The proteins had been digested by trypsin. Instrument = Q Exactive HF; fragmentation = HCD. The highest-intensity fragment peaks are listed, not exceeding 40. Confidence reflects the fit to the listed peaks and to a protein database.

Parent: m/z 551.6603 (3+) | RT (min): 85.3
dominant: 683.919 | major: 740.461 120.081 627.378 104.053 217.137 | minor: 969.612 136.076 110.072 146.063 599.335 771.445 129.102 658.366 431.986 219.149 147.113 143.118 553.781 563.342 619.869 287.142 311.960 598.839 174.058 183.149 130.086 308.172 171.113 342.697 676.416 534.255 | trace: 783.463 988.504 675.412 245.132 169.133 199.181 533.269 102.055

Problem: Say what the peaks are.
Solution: 147.113 y1 | 658.366 y6 | 771.445 y7 | 563.342 y10^2 | 627.378 y11^2 | 683.919 y12^2 | 740.461 y13^2 | 174.058 b1 | 287.142 b2 | 342.697 b5^2 | 783.463 b6 | 598.839 b10^2 | 129.102 y1-H2O | 130.086 y1-NH3 | 675.412 y12-NH3^2 | 146.063 a1 | 104.053 imm M

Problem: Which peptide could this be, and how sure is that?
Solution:
* [+42.0106]-MIIQRVVLNSRPGK, 99%

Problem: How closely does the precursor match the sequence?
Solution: Calc. m/z 551.6591, error +2.1 ppm.

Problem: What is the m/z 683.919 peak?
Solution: The peak at m/z 683.919 comes from y12^2, that is, the last 12 residues (IQRVVLNSRPGK), charge 2+.

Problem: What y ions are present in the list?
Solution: y1, y6, y7, y10, y11, y12 and y13.

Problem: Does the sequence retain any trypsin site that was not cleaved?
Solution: Cleavage was missed after R5, for a total of 1.